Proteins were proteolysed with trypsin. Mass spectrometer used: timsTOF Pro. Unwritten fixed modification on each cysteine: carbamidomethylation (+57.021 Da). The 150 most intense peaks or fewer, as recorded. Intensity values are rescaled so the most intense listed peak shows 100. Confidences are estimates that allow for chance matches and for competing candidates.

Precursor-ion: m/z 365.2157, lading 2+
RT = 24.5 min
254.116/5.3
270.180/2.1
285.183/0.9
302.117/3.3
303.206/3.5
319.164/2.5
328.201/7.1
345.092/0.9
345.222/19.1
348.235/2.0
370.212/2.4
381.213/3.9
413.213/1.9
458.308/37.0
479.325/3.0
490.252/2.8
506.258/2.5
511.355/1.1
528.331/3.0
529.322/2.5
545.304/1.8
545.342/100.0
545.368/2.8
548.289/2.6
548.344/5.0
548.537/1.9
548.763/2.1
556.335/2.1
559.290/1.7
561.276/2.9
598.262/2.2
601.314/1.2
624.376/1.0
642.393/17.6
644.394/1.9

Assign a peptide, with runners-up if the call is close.
1. SPSLLGR (confident, 99%)

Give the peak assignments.
545.342 is y5 | 458.308 is y4 | 345.222 is y3 | 642.393 is y6 | 328.201 is y3-NH3 | 254.116 is b3-H2O | 624.376 is y6-H2O

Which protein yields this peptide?
Exopolyphosphatase (ppx1, A0A0H3C928), residues 446 to 452.

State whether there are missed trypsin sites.
None.